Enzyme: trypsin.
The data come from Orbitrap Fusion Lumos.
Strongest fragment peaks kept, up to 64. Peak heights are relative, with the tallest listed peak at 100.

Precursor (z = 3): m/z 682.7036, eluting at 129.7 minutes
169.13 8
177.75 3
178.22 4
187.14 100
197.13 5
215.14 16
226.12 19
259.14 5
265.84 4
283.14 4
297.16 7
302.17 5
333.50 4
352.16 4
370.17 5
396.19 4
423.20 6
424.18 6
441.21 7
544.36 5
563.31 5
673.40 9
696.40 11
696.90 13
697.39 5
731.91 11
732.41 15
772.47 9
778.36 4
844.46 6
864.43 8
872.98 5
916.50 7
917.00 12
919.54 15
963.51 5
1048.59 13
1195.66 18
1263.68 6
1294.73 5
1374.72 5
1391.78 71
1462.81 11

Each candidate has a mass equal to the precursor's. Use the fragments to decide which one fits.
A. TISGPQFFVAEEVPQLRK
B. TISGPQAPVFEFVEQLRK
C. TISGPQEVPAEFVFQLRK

B, sequence TISGPQAPVFEFVEQLRK.

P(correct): 0.99
Explained peaks: 187.14 = a2+; 197.13 = b2-H2O+; 215.14 = b2+; 226.12 = int(PQ); 297.16 = int(PQA); 302.17 = b3+; 544.36 = y4+; 673.40 = y5+; 696.40 = y11++; 696.90 = y11++ isotope; 731.91 = y12++; 732.41 = y12++ isotope; 772.47 = y6+; 844.46 = y14++; 872.98 = y15++; 916.50 = y16++; 917.00 = y16++ isotope; 919.54 = y7+; 1048.59 = y8+; 1195.66 = y9+; 1294.73 = y10+; 1391.78 = y11+; 1462.81 = y12+